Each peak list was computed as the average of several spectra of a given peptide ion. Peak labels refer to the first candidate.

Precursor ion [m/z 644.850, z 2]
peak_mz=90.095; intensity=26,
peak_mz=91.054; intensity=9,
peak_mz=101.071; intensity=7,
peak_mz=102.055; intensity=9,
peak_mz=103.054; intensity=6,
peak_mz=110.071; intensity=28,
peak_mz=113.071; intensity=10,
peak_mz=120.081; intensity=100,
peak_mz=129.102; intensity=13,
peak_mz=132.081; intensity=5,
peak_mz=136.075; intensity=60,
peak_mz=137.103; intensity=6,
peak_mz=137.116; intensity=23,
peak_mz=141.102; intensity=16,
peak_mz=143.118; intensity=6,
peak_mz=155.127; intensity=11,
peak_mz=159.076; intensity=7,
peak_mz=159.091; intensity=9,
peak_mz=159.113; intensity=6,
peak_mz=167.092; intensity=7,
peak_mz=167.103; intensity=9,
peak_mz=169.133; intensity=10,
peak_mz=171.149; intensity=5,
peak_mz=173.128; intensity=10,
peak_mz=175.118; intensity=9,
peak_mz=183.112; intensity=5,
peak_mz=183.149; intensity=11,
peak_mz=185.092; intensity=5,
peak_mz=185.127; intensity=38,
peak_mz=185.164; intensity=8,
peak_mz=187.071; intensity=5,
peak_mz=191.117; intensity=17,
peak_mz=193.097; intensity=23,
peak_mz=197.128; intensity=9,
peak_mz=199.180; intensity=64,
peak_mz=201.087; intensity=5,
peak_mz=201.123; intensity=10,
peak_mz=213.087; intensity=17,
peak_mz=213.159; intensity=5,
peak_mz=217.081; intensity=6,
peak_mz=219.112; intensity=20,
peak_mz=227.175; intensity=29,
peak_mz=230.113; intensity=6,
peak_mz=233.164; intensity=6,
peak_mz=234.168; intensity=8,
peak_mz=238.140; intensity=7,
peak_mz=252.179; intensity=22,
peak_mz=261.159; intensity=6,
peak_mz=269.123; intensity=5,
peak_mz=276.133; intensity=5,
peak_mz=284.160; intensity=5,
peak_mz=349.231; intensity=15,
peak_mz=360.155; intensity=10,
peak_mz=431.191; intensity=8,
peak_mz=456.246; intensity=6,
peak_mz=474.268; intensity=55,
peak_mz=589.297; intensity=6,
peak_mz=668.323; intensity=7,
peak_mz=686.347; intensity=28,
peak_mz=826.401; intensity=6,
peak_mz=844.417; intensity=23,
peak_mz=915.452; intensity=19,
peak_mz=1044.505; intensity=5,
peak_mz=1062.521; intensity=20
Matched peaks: 185.127 is y(1); 474.268 is y(4); 589.297 is y(5); 686.347 is y(6); 844.417 is y(8); 915.452 is y(9); 1062.521 is y(10); 227.175 is b(2); 826.401 is y(8)-H2O; 1044.505 is y(10)-H2O; 199.180 is a(2); 159.076 is int. GT; 185.092 is int. PD-CO; 191.117 is int. FA-CO; 213.087 is int. PD; 219.112 is int. FA; 230.113 is int. AGT; 233.164 is int. IF-CO; 261.159 is int. IF; 276.133 is int. FAG; 360.155 is int. PDF; 431.191 is int. PDFA; 120.081 is immonium F
Candidates:
- IIFAGTPDFAAR[Label:13C(6)15N(4)] (99%)
Modified residues: a heavy SILAC label on R12; Molecular formula: C54[13C]6H91N11[15N]4O16; Calculated mass: 1287.6851 Da; Cleavages seen: 7 of 11; From protein: Methionyl-tRNA formyltransferase (fmt, P23882); Residues the ladder does not order: G5-T6, F9-A11

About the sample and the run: Material from Escherichia coli was analysed. Spectra were acquired by HCD fragmentation.